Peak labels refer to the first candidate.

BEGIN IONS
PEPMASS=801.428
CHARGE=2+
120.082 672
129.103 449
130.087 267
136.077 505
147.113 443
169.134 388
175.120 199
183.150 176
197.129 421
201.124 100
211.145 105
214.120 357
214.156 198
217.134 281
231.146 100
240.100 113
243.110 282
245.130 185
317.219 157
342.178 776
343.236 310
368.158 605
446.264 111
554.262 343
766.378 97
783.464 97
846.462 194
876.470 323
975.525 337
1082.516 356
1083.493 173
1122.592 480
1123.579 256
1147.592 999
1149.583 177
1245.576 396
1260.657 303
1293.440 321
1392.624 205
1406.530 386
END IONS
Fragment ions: 129.10 = y1-H2O, 130.09 = y1-NH3, 147.11 = y1, 214.12 = b2, 317.22 = y3, 342.18 = b3, 446.26 = y4, 876.47 = y8, 975.53 = y9, 1147.59 = y11, 1260.66 = y12
Best hit: VNQIGS(+27.99)VTESIEAVK (strong, 85%)
Modified residues: formylation on S6
Theoretical neutral mass: 1600.8308 Da
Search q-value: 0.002
Residues the ladder does not order: V1-N2, G5-S6, T8-I11, A13-V14

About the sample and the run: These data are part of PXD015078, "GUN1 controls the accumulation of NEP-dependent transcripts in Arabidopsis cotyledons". Origin (species): Arabidopsis thaliana. Recorded for this sample: strain: Col-0; genotype: wild type; material: seedlings (cotyledons); treatment: none (no lincomycin); time: 6 days after sowing; extract: soluble protein fraction. Proteins were cut into peptides with trypsin. Acquired on Q Exactive.